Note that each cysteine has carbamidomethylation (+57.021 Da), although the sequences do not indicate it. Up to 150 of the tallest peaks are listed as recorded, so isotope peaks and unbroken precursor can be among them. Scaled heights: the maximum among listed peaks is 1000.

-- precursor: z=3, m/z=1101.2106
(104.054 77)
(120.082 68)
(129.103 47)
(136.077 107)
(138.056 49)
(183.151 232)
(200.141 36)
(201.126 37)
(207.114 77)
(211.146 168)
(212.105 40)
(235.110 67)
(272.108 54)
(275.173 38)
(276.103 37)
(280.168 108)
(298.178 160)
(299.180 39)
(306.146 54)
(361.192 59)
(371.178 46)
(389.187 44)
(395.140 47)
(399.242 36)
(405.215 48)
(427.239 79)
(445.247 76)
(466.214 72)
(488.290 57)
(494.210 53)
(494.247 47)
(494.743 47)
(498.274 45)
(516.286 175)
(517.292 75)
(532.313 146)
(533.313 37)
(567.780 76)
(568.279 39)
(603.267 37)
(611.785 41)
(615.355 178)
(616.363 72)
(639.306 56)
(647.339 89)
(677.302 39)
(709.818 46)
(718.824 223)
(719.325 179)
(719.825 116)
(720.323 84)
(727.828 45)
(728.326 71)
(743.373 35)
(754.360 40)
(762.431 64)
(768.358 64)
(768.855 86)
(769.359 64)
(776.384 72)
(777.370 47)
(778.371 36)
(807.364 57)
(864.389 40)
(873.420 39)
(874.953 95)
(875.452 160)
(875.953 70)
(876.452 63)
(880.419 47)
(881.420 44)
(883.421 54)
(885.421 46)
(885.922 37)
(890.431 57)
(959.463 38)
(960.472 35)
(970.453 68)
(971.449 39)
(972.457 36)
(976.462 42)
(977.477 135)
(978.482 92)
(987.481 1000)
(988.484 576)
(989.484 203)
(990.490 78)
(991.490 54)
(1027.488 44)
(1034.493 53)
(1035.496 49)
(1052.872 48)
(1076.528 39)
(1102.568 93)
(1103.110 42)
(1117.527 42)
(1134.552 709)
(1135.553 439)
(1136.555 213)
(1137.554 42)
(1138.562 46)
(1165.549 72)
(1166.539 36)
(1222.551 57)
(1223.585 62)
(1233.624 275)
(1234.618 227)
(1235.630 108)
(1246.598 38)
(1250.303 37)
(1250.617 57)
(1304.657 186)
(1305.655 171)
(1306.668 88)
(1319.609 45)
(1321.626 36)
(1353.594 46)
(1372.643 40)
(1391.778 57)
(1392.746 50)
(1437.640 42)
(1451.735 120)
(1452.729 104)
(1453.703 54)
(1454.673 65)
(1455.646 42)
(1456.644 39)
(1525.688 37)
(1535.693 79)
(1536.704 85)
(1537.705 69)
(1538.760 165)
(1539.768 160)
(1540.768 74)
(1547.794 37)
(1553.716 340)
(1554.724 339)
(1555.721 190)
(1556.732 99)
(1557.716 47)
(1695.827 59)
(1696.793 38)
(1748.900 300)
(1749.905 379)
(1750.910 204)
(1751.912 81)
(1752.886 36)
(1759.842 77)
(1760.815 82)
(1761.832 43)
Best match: YAGGTNDKGIGMGMTVPISFAVFPNEDGSLQK
Posterior probability: 0.99
Calculated monoisotopic mass: 3300.5795 Da
Labelled peaks:
275.173 y2
532.313 y5
647.339 y6
776.384 y7
890.431 y8
987.481 y9
494.247 y9²⁺
1134.552 y10
567.780 y10²⁺
1233.624 y11
1304.657 y12
1451.735 y13
1538.760 y14
1748.900 y16
874.953 y16²⁺
235.110 b2
807.364 b8
864.389 b9
977.477 b10
1034.493 b11
1165.549 b12
1222.551 b13
611.785 b13²⁺
1353.594 b14
677.302 b14²⁺
1454.673 b15
727.828 b15²⁺
1553.716 b16
777.370 b16²⁺
129.103 y1-H2O
970.453 y9-NH3
1117.527 y10-NH3
959.463 b10-H2O
603.267 b13-NH3²⁺
1437.640 b15-NH3
718.824 b15-H2O²⁺
1535.693 b16-H2O
1536.704 b16-NH3
768.358 b16-H2O²⁺
768.855 b16-NH3²⁺
873.420 b18-H2O²⁺
1319.609 b26-NH3²⁺
207.114 a2
183.151 PI-CO internal
201.126 TV internal
211.146 PI internal
212.105 PN internal
280.168 TVP-H2O internal
298.178 TVP internal
306.146 SFA internal
389.187 GMTV internal
405.215 SFAV internal
445.247 PISF internal
516.286 PISFA internal
615.355 PISFAV internal
104.054 imm. M
120.082 imm. F
136.077 imm. Y
299.180 TVP internal M+1
517.292 PISFA internal M+1
533.313 y5 M+1
568.279 y10²⁺ M+1
616.363 PISFAV internal M+1
719.325 b15-H2O²⁺ M+1
719.825 b15-H2O²⁺ M+2
720.323 b15-H2O²⁺ M+3
728.326 b15²⁺ M+1
769.359 b16-NH3²⁺ M+1
875.452 y16²⁺ M+1
875.953 y16²⁺ M+2
876.452 y16²⁺ M+3
960.472 b10-H2O M+1
971.449 y9-NH3 M+1
972.457 y9-NH3 M+2
978.482 b10 M+1
988.484 y9 M+1
989.484 y9 M+2
990.490 y9 M+3
1035.496 b11 M+1
1135.553 y10 M+1
1136.555 y10 M+2
1137.554 y10 M+3
1234.618 y11 M+1
1235.630 y11 M+2
1305.655 y12 M+1
1306.668 y12 M+2
1452.729 y13 M+1
1537.705 b16-NH3 M+1
1539.768 y14 M+1
1540.768 y14 M+2
1554.724 b16 M+1
1555.721 b16 M+2
1556.732 b16 M+3
1749.905 y16 M+1
1750.910 y16 M+2
1751.912 y16 M+3

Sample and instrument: organism=Homo sapiens. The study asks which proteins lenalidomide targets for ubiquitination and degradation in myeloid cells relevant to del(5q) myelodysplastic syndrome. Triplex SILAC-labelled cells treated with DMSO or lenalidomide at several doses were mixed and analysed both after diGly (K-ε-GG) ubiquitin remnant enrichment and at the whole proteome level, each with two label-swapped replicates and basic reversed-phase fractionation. Conditions of this sample: extract: whole proteome; method: triplex SILAC (light/medium/heavy), basic reversed-phase fractionation, Q Exactive; silac mix: light lenalidomide 1 uM, medium lenalidomide 10 uM, heavy DMSO; fraction: 01. Cleaved with trypsin. Which fragmentation method? HCD.